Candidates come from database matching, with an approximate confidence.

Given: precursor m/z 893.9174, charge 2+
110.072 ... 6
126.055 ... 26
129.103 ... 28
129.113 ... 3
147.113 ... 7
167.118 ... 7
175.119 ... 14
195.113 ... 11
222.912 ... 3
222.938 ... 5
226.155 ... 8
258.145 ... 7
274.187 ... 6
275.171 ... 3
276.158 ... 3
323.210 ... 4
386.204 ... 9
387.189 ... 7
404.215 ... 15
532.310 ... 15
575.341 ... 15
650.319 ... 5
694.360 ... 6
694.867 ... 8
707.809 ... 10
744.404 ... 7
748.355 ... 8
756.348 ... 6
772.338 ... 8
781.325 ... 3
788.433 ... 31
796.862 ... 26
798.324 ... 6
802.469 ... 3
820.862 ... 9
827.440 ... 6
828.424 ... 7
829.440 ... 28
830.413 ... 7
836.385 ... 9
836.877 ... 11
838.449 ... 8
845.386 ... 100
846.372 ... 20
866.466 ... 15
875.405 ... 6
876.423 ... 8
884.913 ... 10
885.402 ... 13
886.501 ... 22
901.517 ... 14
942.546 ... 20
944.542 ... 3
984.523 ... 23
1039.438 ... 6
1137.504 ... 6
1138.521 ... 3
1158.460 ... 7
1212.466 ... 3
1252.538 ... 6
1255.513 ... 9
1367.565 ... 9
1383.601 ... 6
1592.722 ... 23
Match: PPPKDDEMETDKQEK
Match confidence: 90%
Modified residues: none; Molecular formula: C74H119N19O30S; Error: +6.2 ppm; Share of listed intensity explained: 50%; Bonds covered: 10 of 14; Observed mass: 1785.820 Da; Order not shown by the fragments: P3-K4, E7-E9, T10-D11
Explained peaks: 147.113 is y1; 276.158 is y2; 404.215 is y3; 532.310 is y4; 1137.504 is y9; 1252.538 is y10; 1367.565 is y11; 1592.722 is y13; 796.862 is y13++; 845.386 is y14++; 195.113 is b2; 650.319 is b6; 1039.438 is b9; 1255.513 is b11; 1383.601 is b12; 756.348 is b13++; 820.862 is b14++; 129.103 is y1-H2O; 258.145 is y2-H2O; 386.204 is y3-H2O; 387.189 is y3-NH3; 836.385 is y14-H2O++; 836.877 is y14-NH3++; 167.118 is a2; 884.913 is precursor-H2O++; 885.402 is precursor-NH3++; 226.155 is int PK; 323.210 is int PPK

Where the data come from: This one is from Homo sapiens. Conditions of this sample: material: liver tissue; method: LC-MS/MS, Q Exactive HF. Fragmentation method: HCD.